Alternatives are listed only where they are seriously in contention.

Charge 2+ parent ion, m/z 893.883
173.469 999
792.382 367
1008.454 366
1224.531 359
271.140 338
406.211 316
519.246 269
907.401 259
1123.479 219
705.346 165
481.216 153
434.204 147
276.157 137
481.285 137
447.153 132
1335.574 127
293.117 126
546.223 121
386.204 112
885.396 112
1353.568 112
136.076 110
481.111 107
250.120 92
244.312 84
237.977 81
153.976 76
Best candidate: VGNYETDTN[+0.9840]SSVDQEK
Probability correct: 99%
Not ruled out: none
Chemical formula: C72H111N19O34
Theoretical neutral mass: 1785.7541 Da
Matched intensity: 65%
Backbone bonds with an ion: 10 of 15
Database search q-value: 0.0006
From protein: EH domain-binding protein 1 (EHBP1, Q8NDI1)
Observed mass: 1785.751 Da
Peak annotations:
792.382 y7
1008.454 y9
1224.531 y11
271.140 b3
406.211 a4
519.246 y4
907.401 y8
1123.479 y10
705.346 y6
434.204 b4
276.157 y2
1335.574 y12-H2O
293.117 internal YE
546.223 b5-NH3
386.204 y3-H2O
1353.568 y12
136.076 Imm-Y

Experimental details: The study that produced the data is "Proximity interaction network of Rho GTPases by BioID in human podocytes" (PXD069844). Source species: Homo sapiens. Experimental condition: material: immortalized podocytes, streptavidin pulldown; treatment: BioID bait Rac1; genotype: nucleotide-free mutant. Digested with trypsin. Run on Orbitrap Fusion.